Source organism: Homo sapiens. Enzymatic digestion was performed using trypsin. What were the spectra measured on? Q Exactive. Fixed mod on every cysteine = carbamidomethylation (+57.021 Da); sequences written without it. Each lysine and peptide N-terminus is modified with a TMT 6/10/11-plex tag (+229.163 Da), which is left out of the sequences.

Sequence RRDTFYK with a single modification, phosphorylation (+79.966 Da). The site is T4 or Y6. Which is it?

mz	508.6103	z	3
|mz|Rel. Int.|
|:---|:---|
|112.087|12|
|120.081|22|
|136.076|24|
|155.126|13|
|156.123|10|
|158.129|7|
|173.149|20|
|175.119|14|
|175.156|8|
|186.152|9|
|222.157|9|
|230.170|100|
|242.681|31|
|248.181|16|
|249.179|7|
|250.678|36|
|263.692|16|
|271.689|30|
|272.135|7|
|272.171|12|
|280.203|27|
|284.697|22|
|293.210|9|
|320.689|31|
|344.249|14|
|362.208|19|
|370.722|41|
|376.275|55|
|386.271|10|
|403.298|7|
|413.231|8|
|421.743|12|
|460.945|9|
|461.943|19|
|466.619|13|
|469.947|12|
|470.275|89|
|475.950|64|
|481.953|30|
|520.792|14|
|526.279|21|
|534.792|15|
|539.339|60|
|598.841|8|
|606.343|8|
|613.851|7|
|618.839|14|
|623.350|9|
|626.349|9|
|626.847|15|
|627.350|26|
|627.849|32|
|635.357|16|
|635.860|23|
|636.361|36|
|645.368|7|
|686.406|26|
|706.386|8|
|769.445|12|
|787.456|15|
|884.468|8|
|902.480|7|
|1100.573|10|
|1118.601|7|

The modification is assigned to T4: RRDT[Phospho]FYK. Evidence: y2 at 539.339 and y3 at 686.406. Fits T4. Does not fit Y6.

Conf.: secure, 99%
Fragment assignments: y1 = 376.28, y2 = 539.34, y3 = 686.41, b1 = 386.27, b2++ = 271.69, y4-H3PO4 = 769.45, y5-H3PO4 = 884.47, y6-H3PO4++ = 520.79, b3-NH3++ = 320.69, b4-H3PO4++ = 370.72, precursor-H3PO4+++ = 475.95, immonium R-NH3 = 112.09, immonium F = 120.08, immonium Y = 136.08, whole tag = 230.17